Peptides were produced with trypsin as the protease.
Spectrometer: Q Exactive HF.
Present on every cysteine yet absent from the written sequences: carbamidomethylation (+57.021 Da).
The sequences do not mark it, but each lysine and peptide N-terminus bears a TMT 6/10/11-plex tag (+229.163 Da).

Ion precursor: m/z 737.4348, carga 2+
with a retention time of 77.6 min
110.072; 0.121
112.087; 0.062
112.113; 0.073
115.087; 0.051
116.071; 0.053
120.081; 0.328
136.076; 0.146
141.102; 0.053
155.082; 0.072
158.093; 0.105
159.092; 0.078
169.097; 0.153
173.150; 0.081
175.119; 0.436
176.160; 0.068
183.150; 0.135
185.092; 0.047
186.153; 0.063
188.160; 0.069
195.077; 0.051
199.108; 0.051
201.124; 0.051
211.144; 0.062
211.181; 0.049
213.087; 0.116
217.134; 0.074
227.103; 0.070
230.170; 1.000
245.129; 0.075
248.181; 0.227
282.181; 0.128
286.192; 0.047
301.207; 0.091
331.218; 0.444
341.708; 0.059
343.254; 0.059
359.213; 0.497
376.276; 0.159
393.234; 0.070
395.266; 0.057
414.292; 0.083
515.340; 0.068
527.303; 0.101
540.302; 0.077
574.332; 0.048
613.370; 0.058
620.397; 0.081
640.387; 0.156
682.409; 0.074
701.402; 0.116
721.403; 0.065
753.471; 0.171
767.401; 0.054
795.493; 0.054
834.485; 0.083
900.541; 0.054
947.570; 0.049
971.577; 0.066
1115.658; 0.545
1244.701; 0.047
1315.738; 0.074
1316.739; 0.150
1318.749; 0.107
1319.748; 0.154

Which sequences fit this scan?
EPAILFALGSAR
P(correct): 99%

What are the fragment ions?
112.09 Imm-R-NH3
120.08 Imm-F
158.09 y1-NH3
175.12 y1
230.17 cleaved tag
282.18 internal PAI
331.22 a1
359.21 b1
395.27 internal PAIL
527.30 b3
574.33 y6
613.37 internal PAILFA
640.39 b4
721.40 y7
753.47 b5
834.49 y8
900.54 b6
947.57 y9
971.58 b7
1115.66 y11

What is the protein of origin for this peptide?
TPR repeat (Synpcc7942_0531, Q31QV6), residues 109 to 120; the same sequence is also encoded elsewhere (other genes: 1).